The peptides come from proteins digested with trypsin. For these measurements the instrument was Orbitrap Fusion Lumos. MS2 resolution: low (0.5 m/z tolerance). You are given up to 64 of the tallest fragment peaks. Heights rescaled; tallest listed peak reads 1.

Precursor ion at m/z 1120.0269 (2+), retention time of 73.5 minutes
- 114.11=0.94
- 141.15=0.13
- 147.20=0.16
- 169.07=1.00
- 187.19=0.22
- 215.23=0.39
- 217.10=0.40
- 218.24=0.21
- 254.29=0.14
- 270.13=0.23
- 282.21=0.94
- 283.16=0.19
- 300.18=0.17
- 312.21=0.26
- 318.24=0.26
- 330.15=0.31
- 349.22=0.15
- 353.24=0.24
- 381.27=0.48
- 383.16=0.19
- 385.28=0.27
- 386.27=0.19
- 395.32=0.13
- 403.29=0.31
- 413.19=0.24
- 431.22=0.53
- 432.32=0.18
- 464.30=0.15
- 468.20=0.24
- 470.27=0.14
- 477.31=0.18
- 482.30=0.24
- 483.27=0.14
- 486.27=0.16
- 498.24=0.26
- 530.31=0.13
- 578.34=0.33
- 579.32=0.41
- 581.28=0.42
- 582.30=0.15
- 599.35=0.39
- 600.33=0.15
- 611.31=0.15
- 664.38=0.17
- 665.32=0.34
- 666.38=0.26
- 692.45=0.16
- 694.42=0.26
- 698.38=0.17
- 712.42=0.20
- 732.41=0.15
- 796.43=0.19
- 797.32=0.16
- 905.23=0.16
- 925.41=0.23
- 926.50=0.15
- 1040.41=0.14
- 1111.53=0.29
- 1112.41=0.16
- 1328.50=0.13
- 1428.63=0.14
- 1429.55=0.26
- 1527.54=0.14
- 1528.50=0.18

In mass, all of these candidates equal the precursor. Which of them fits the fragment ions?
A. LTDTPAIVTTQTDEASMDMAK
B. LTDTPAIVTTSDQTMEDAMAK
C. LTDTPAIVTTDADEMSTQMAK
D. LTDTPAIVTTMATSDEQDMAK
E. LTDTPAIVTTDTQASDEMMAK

LTDTPAIVTTDADEMSTQMAK, listed as C. Totals of matched b and y ions: 13 for A, 12 for B, 19 for C, 13 for D and 13 for E.

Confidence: 0.99
Explained peaks: 147.20 y1; 187.19 a2; 215.23 b2; 312.21 b3-H2O; 330.15 b3; 349.22 y3; 403.29 a4; 413.19 b4-H2O; 431.22 b4; 432.32 b4 13C; 477.31 y4; 578.34 y5; 581.28 b6-H2O; 582.30 b6-H2O 13C; 599.35 b6; 600.33 b6 13C; 664.38 y12++; 665.32 y6; 694.42 b7-H2O; 712.42 b7; 796.43 y7; 905.23 y17++; 925.41 y8; 926.50 y8 13C; 1040.41 y9; 1111.53 y10; 1112.41 y10 13C; 1428.63 y13